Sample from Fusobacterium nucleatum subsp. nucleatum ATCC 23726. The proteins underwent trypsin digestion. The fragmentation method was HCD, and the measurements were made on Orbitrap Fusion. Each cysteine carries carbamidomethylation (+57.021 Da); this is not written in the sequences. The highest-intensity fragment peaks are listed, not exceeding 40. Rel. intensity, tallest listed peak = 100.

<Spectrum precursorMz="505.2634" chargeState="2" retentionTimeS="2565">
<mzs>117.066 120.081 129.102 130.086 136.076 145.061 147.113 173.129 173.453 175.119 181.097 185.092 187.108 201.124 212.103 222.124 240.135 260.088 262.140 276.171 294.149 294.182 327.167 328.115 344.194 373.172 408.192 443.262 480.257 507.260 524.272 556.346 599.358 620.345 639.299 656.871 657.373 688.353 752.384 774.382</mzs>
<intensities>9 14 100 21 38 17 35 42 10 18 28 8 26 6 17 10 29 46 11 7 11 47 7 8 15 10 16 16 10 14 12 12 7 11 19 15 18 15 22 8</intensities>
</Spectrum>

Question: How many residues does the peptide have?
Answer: The peptide is 8 residues long.

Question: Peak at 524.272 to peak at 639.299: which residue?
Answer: The spacing comes out at 115.027. That corresponds to aspartate (D), residue mass 115.027.

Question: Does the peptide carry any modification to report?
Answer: No modifications to list.

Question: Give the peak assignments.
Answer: y1 +K 147.11 | y2 +F 294.18 | y4 +TE 524.27 | y5 +D 639.30 | y6 +I 752.38 | y1-H2O 129.10 | y1-NH3 130.09 | y2-H2O 276.17 | b2-H2O 240.14 | immonium F 120.08

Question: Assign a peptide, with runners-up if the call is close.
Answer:
1) EKIDTEFK	almost certain, 99%

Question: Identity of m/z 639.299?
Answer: m/z: 639.299 | Ion: y5 | Description: the last 5 residues (DTEFK), charge 1+